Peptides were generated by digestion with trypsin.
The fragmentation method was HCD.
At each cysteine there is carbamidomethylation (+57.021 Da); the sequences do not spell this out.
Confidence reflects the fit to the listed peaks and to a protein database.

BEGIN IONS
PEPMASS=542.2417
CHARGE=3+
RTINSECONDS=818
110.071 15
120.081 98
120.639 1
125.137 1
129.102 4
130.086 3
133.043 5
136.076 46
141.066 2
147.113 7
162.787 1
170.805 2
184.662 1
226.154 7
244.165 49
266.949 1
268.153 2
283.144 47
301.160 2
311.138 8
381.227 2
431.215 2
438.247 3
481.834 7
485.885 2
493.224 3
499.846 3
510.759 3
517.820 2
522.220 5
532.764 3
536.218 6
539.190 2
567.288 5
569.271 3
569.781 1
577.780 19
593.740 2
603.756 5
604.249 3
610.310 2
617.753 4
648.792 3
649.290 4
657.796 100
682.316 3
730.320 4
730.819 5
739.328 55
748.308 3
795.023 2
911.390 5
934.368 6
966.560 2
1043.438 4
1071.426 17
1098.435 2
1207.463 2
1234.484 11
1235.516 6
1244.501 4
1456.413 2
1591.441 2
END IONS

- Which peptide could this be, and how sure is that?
  FYCSRTQN(+0.98)EGHPK
Confidence: 0.98

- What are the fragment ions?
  {"y1": 147.11, "y2": 244.17, "y3": 381.23, "y4": 438.25, "y5": 567.29, "y6": 682.32, "y10++": 577.78, "y11++": 657.80, "y12++": 739.33, "y12+++": 493.22, "b2": 311.14, "b10": 1244.50, "y1-H2O": 129.10, "y1-NH3": 130.09, "y2-H2O": 226.15, "y10-NH3++": 569.27, "y11-H2O++": 648.79, "y12-H2O++": 730.32, "y12-NH3++": 730.82, "a2": 283.14, "imm(H)": 110.07, "imm(F)": 120.08, "imm(C(cam))": 133.04, "imm(Y)": 136.08, "y11-H2O++ M+1": 649.29}